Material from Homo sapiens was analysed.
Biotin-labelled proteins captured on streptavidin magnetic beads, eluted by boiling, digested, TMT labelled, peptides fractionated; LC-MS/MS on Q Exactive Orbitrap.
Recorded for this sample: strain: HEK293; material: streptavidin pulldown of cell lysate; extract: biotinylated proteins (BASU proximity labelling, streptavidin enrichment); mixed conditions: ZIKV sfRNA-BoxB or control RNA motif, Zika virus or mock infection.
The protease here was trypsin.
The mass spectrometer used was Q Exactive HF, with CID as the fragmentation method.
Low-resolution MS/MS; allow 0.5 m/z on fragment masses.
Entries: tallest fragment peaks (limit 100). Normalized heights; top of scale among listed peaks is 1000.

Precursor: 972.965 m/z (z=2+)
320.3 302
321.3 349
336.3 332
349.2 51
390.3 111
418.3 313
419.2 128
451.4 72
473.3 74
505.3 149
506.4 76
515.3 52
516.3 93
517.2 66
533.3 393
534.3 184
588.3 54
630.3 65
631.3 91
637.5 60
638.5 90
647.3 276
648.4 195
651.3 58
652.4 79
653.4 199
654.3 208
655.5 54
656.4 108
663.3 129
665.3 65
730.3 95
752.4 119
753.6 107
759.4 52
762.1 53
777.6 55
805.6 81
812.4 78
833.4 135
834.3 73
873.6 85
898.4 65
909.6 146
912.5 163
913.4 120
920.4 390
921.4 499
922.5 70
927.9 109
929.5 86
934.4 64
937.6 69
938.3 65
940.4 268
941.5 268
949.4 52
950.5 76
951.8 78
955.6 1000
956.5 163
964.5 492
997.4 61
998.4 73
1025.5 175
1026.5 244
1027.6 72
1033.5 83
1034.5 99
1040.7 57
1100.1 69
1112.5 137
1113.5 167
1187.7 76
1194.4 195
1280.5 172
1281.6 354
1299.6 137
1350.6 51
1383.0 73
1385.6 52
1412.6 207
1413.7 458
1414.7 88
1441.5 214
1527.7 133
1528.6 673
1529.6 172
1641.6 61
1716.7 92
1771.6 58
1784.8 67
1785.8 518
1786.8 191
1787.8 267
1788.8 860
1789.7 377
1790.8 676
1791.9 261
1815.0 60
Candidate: (tmtpro)-LSC(cam)SC(cam)ISWNPSSSR
How sure: 0.99
Alternative assignments: none
Chemical formula: C74[13C]7H130N22[15N]2O27S2 | Bonds covered: 9 of 13 | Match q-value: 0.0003 | Protein match: Nucleoporin SEH1 (SEH1L, Q96EE3) | Residues: 163-176 | Observed mass: 1943.915 Da
What each peak is: y3 (349.2) | a1 (390.3) | b1 (418.3) | b2 (505.3) | y5-H2O (515.3) | y5-NH3 (516.3) | y5 (533.3) | y5 13C (534.3) | y10-H2O++ (588.3) | y6-NH3 (630.3) | a3 (637.5) | y6 or b3-H2O (647.3) | b3 (665.3) | b4 (752.4) | y7 (833.4) | y7 13C (834.3) | b5 (912.5) | b5 13C (913.4) | y8 (920.4) | b6 (1025.5) | y9 (1033.5) | b7 (1112.5) | y11 (1280.5) | b9 (1412.6) | y13 (1527.7)